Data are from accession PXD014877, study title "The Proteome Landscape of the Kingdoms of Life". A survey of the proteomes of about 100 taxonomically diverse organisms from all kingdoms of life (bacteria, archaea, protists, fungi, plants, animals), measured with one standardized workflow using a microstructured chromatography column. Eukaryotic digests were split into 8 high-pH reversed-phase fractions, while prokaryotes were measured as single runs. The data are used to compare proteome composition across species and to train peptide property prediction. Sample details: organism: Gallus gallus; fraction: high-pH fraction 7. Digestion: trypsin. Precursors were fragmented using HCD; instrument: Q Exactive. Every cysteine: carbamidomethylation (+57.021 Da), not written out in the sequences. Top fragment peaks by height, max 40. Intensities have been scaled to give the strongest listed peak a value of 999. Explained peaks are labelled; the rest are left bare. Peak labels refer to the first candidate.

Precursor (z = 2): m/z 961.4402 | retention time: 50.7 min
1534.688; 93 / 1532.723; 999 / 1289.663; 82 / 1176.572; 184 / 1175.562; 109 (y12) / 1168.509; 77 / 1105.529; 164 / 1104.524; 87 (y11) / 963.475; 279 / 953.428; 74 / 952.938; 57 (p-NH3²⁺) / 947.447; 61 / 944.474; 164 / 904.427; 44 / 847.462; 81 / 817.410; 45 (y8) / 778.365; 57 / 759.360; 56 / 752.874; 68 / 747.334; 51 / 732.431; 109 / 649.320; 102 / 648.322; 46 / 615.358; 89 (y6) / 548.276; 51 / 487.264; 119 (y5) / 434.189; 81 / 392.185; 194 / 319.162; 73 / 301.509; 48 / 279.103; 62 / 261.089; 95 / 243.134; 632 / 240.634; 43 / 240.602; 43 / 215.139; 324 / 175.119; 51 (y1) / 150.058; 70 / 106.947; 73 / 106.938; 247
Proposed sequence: DSSESQLASAESDKPTGGR, 0.90
Elemental formula: C75H124N24O35 | Precursor mass error: -0.1 ppm | Explained intensity: 10% | Backbone bonds with an ion: 6 of 18 | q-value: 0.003 | Species: Gallus gallus | Observed mass: 1920.866 Da | Order not shown by the fragments: D1-L7, S9-E11, S12-D13, P15-G18